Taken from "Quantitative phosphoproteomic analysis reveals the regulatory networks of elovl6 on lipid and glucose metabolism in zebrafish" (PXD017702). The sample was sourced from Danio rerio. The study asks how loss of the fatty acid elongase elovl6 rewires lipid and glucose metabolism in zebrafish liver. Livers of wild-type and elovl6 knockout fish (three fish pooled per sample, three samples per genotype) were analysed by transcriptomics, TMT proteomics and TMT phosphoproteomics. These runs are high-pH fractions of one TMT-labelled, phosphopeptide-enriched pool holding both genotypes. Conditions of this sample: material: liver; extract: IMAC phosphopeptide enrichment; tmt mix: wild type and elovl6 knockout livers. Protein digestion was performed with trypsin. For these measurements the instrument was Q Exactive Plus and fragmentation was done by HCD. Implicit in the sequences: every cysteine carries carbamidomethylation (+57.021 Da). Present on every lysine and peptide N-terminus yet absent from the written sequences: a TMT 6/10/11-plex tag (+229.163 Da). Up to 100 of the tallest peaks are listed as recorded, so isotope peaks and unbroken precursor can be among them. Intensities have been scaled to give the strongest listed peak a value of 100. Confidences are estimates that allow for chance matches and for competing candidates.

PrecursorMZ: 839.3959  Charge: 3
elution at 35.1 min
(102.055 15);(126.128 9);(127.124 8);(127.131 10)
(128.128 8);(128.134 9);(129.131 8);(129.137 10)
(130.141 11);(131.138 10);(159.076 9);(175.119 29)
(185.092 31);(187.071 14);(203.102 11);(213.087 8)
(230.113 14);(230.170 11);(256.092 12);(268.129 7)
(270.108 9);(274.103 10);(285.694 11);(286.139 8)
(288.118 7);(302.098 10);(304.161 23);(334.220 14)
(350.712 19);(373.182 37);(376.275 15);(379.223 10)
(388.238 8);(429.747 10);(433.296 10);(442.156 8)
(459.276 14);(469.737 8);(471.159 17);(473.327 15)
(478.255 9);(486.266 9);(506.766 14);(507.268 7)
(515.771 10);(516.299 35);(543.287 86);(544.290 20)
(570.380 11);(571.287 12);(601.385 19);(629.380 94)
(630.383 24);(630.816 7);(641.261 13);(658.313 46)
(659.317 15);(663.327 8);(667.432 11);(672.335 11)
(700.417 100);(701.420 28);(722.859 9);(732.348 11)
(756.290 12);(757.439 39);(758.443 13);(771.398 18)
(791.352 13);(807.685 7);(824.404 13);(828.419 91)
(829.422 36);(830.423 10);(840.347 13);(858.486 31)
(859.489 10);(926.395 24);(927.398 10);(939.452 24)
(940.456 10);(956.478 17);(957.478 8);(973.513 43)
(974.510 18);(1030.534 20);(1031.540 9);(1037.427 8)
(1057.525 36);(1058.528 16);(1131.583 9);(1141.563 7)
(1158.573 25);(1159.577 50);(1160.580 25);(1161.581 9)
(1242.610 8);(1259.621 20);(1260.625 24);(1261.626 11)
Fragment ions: immonium E at 102.055, reporter ion at 126.128, reporter ion at 127.124, reporter ion at 127.131, reporter ion at 128.128, reporter ion at 128.134, reporter ion at 129.131, reporter ion at 129.137, reporter ion at 130.141, reporter ion at 131.138, internal GT at 159.076, y1 at 175.119, internal TT-H2O at 185.092, internal GE at 187.071, internal TT at 203.102, internal TQ at 230.113, cleaved tag at 230.170, internal GTD-H2O at 256.092, internal GET-H2O at 270.108, internal GTD at 274.103, internal GLD at 286.139, internal GET at 288.118, internal DGE at 302.098, y2 at 304.161, y3-H3PO4 at 373.182, b2 at 388.238, b3 at 459.276, y3 at 471.159, y4-H3PO4 at 486.266, b4 at 516.299, y5-H3PO4 at 543.287, y5-H3PO4+i at 544.290, a5 at 601.385, b5 at 629.380, b5+i at 630.383, y5 at 641.261, y6-H3PO4 at 658.313, y6-H3PO4+i at 659.317, b6 at 700.417, b6+i at 701.420, y6 at 756.290, b7 at 757.439, b7+i at 758.443, y7-H3PO4 at 771.398, y8-H3PO4 at 828.419, y8-H3PO4+i at 829.422, y8-H3PO4+2i at 830.423, b8 at 858.486, b8+i at 859.489, y8 at 926.395, y8+i at 927.398, y9-H3PO4 at 956.478, y9-H3PO4+i at 957.478, b9 at 973.513, b9+i at 974.510, b10 at 1030.534, b10+i at 1031.540, y9-NH3 at 1037.427, y10-H3PO4 at 1057.525, y10-H3PO4+i at 1058.528, a11 at 1131.583, b11-H2O at 1141.563, y11-H3PO4 at 1158.573, b11 at 1159.577, b11+i at 1160.580, b11+2i at 1161.581, b12-H2O at 1242.610, y12-H3PO4 at 1259.621, b12 at 1260.625, b12+i at 1261.626
Sequence: GTAGLAGTDGETTTQGLDGLS(+79.97)ER (0.99)
PTMs: phosphorylation on S21
Backbone bonds with an ion: 17 of 22
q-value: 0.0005
Source protein: Fructose-bisphosphate aldolase B (aldob, Q8JH71)
Residues: 112-134
Precursor neutral mass: 2515.166 Da
Order not fixed by the main ion series: G1-T2, T13-Q15, G16-L17, G19-L20